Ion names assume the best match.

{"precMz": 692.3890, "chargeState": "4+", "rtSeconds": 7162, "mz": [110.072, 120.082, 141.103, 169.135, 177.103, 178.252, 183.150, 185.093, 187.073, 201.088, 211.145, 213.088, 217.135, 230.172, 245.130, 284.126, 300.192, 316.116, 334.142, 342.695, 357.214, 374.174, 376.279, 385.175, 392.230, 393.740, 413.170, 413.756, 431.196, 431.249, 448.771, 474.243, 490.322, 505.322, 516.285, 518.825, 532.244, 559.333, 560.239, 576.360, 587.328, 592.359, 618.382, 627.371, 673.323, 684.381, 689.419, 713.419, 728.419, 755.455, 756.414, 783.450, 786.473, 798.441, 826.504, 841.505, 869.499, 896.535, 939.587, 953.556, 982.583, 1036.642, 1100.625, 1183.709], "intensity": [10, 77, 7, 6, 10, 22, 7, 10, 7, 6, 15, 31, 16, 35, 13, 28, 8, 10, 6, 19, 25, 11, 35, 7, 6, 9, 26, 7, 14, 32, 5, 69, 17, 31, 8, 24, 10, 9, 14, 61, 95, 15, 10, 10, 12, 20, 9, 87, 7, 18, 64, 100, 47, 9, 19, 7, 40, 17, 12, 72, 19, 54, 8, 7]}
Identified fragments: 783.450 -> b5, 587.328 -> b3, 713.419 -> y4, 120.082 -> imm(F), 953.556 -> b7, 474.243 -> b2, 576.360 -> y3, 1036.642 -> y7, 230.172 -> intact tag, 376.279 -> y1, 505.322 -> y2, 213.088 -> internal PD, 284.126 -> internal APD, 413.170 -> internal PDAE, 357.214 -> y4++, 518.825 -> y7++, 684.381 -> b4, 826.504 -> y5, 755.455 -> a5, 896.535 -> b6, 217.135 -> internal FP-CO, 592.359 -> y8++, 211.145 -> internal IP, 560.239 -> internal PDAEF, 431.196 -> internal FAPD, 245.130 -> internal FP, 939.587 -> y6, 374.174 -> internal EFP, 316.116 -> internal DAE, 110.072 -> imm(H), 185.093 -> internal PD-CO, 798.441 -> y12++, 559.333 -> a3, 1100.625 -> b8, 187.073 -> internal DA, 183.150 -> internal IP-CO, 413.756 -> y5++, 1183.709 -> y8, 201.088 -> internal AE
Suggested sequence: (+229.16)-EDIPVLGFAPDAEFPLIHAEK(+229.16) 0.99
Modifications: a TMT 6/10/11-plex tag on the N-terminus and a TMT 6/10/11-plex tag on K21 | Calculated monoisotopic mass: 2765.5046 Da | Mass error: +8.1 ppm | Share of listed intensity explained: 74% | Bond coverage: 16 of 20 | Protein match: Dipeptidase (Dhaf_2770, B8FX75)

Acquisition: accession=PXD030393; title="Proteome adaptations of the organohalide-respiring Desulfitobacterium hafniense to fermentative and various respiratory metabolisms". The biological source of the sample is Desulfitobacterium hafniense DCB-2. Sample conditions: strain: DCB-2; material: cells; extract: OFF-Gel peptide fraction; fraction: 01. Cleaved with trypsin. Spectra were acquired by HCD fragmentation; the instrument was Orbitrap Fusion Lumos.